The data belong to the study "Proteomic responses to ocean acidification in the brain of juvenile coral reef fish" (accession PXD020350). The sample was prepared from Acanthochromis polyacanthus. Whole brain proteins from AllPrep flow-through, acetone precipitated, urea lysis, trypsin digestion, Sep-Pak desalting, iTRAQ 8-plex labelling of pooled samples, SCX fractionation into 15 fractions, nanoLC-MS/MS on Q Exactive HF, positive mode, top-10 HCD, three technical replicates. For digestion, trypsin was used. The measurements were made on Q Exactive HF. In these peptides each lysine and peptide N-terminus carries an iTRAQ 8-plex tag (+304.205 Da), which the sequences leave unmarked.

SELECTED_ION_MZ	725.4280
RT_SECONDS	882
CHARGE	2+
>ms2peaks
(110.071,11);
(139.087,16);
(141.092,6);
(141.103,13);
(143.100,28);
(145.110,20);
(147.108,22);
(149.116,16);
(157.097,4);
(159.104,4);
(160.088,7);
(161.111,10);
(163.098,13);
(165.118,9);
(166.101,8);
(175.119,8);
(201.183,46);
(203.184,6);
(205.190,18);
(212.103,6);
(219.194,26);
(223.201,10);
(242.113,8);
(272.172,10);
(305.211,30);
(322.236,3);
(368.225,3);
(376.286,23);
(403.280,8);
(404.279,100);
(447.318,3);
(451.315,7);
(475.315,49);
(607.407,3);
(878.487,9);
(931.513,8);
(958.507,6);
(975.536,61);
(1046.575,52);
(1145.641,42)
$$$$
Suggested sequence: VAPPGLTHTPR, very high, 99%
PTMs: only the fixed ones
Chemical formula: C58[13C]7H108N19[15N]O17
Monoisotopic mass: 1448.8407 Da
Explained intensity: 50%
Bonds covered: 5 of 10
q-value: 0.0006
Protein match: Sodium/potassium-transporting ATPase subunit beta (A0A3Q1HZ68)
Location: 70-80
Species: Acanthochromis polyacanthus
Residues the ladder does not order: P4-T9
Assigned peaks:
404.28,b1
975.54,y9
1046.58,y10
475.32,b2
305.21,intact tag
376.29,a1
110.07,imm(H)
272.17,y2
878.49,y8
175.12,y1
958.51,y9-NH3
447.32,a2